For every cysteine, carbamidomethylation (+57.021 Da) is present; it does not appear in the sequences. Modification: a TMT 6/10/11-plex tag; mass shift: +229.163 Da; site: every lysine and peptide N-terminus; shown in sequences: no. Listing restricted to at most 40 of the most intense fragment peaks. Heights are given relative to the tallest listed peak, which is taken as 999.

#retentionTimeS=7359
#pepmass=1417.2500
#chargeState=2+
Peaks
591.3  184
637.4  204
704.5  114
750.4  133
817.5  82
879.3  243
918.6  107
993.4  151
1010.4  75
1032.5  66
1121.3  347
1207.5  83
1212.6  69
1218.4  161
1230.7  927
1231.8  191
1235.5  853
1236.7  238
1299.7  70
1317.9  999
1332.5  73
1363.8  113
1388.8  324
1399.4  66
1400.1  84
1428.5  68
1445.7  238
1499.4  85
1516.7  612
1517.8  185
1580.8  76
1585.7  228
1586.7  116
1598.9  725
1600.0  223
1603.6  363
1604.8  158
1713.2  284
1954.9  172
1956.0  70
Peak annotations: 591.3 [y_4], 704.5 [y_5 +L], 817.5 [y_6 +L], 918.6 [y_7 +T], 1032.5 [y_8 +N], 1230.7 [y_10 +PT], 1317.9 [y_11 +S], 1388.8 [y_12 +A], 1598.9 [y_14 +PL], 1713.2 [y_15 +N], 1954.9 [y_17 +NQ], 637.4 [b_3 +DYE], 750.4 [b_4 +I], 879.3 [b_5 +E], 993.4 [b_6 +N], 1121.3 [b_7 +Q], 1235.5 [b_8 +N], 1332.5 [b_9 +P], 1445.7 [b_10 +L], 1516.7 [b_11 +A], 1603.6 [b_12 +S], 1212.6 [y_10-H2O], 1299.7 [y_11-H2O], 1580.8 [y_14-H2O], 1218.4 [b_8-NH3], 1428.5 [b_10-NH3], 1585.7 [b_12-H2O], 1207.5 [a_8], 1231.8 [y_10 M+1], 1517.8 [b_11 M+1], 1600.0 [y_14 M+1], 1604.8 [b_12 M+1], 1956.0 [y_17 M+1]
Best candidate: DYEIENQNPLASPTNTLLGSAK
Confidence: 99%
Modifications: only the fixed ones | Theoretical neutral mass: 2832.4911 Da | Bonds covered: 15 of 21 | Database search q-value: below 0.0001 | Protein match: FMR1-interacting protein NUFIP2 (Nufip2, Q5F2E7) | Position in protein: 615-636 | Organism: Mus musculus | Measured neutral mass: 2832.485 Da

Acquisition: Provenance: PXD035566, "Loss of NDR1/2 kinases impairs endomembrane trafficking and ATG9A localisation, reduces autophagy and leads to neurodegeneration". organism=Mus musculus. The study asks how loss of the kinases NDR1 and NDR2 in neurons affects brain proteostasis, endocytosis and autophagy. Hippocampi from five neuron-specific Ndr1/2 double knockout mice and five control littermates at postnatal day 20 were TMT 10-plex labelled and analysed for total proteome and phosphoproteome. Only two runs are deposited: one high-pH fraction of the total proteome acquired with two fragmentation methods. Sample details: strain: C57BL/6J background; material: hippocampus; time: postnatal day 20; extract: total proteome (phospho-enrichment flow-through), high-pH reversed-phase fraction; tmt mix: 5 control and 5 Ndr1/2 double knockout hippocampi; fraction: high-pH fraction 4. Proteins were cut into peptides with trypsin. The mass spectrometer used was Orbitrap Eclipse, with CID as the fragmentation method. Fragment masses are of low resolution, good to about 0.5 m/z.